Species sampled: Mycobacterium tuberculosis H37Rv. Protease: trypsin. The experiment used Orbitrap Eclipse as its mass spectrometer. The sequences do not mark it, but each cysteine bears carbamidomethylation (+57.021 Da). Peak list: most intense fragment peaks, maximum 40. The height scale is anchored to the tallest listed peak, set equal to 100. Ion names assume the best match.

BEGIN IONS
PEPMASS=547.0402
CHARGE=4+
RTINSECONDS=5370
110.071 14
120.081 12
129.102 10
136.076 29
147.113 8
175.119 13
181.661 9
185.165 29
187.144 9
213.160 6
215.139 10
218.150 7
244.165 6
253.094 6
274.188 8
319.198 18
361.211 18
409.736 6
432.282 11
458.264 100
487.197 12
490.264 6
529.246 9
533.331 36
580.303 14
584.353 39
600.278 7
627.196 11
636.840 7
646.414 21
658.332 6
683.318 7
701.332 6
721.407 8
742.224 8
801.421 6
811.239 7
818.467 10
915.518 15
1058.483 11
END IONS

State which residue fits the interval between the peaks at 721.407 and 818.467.
Observed 97.060, residue mass 97.053, matched to proline (P).

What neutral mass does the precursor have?
M = (m/z − 1.00728) × 4 = 2184.132 Da.

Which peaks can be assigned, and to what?
y1+ +R: 175.119
y5+: 584.353
y6+ +H: 721.407
y6++: 361.211
y7+ +P: 818.467
y7++: 409.736
y8+ +P: 915.518
y8++: 458.264
y10++ +ED: 580.303
y11++ +I: 636.840
y14++ +DLT: 801.421
y17+++ +SFH: 658.332
b2+ +LV: 213.160
a2+: 185.165
internal-LT-CO: 187.144
internal-LT: 215.139
internal-HD: 253.094
internal-SFHD: 487.197
imm H: 110.071
imm F: 120.081

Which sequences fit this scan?
LVSFHDLTIEDPPHPQLAR
Confidence in the match: very strong, 99%
Next best: none